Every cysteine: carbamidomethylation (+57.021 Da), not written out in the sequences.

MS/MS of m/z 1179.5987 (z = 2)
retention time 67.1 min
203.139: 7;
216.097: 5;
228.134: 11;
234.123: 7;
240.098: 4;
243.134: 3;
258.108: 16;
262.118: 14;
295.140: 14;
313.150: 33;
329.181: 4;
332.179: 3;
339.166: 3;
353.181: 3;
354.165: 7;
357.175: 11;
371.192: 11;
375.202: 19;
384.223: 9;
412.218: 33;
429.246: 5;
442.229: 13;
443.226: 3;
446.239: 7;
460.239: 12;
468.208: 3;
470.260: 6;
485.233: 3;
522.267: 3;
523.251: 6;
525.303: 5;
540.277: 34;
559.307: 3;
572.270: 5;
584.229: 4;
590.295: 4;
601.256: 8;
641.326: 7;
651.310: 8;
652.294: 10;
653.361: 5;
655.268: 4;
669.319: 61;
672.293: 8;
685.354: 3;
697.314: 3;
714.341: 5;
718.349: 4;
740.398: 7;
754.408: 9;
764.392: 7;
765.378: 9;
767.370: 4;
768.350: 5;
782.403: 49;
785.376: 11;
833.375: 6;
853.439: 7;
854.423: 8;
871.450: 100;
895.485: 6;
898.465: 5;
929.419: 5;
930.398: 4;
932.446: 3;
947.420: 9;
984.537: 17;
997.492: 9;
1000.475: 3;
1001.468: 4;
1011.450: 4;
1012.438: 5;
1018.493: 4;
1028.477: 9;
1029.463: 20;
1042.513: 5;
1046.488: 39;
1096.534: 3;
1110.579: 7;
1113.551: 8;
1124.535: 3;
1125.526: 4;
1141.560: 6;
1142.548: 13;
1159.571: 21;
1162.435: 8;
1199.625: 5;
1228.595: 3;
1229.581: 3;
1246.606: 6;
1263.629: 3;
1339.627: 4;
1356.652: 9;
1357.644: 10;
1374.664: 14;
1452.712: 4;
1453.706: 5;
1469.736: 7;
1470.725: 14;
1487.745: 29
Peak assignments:
203.139  y2
216.097  int(SQ)
228.134  int(QV)
234.123  a2
240.098  int(QE-H2O)
243.134  int(EL)
258.108  int(QE)
262.118  b2
295.140  int(PSQ-H2O)
313.150  int(PSQ)
329.181  int(ISQ)
332.179  y3
339.166  int(VQE-H2O)
353.181  int(QEL-H2O)
357.175  int(VQE)
371.192  int(QEL)
375.202  b3
412.218  int(PSQV)
442.229  y4-H2O
443.226  int(SQVQ)
446.239  b4
460.239  y4
470.260  int(VQEL)
485.233  int(QVQE)
540.277  int(PSQVQ)
559.307  y5
590.295  b6
669.319  int(PSQVQE)
718.349  b7
833.375  b8
853.439  y8-H2O
854.423  y8-NH3
871.450  y8
930.398  b9-NH3
947.420  b9
984.537  y9
1018.493  a10
1028.477  b10-H2O
1029.463  b10-NH3
1046.488  b10
1141.560  b11-H2O
1142.548  b11-NH3
1159.571  b11
1199.625  y11
1228.595  b12-H2O
1229.581  b12-NH3
1246.606  b12
1356.652  b13-H2O
1357.644  b13-NH3
1374.664  b13
1469.736  b14-H2O
1470.725  b14-NH3
1487.745  b14
Proposed peptide: NFLAGSQDNVISQIPSQVQELA
Conf.: secure
Chemical formula: C102H164N28O36; Monoisotopic mass: 2357.1863 Da; Precursor mass error: -1.5 ppm; Intensity explained: 70%; Cleavages seen: 16 of 21; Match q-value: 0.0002; Measured neutral mass: 2357.183 Da; Termini: one end was not made by the enzyme; Residues the ladder does not order: N1-F2, G5-S6, P15-Q17, L21-A22

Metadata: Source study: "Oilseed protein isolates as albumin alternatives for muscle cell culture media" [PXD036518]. Conditions of this sample: organism: Glycine max; material: soybean protein isolate; extract: alkaline extraction, acid precipitation, soluble at pH 7.2, ultrafiltration 3 kDa. Protein digestion was performed with trypsin. Mass spectrometer: Orbitrap Exploris 480. Fragmentation method: HCD.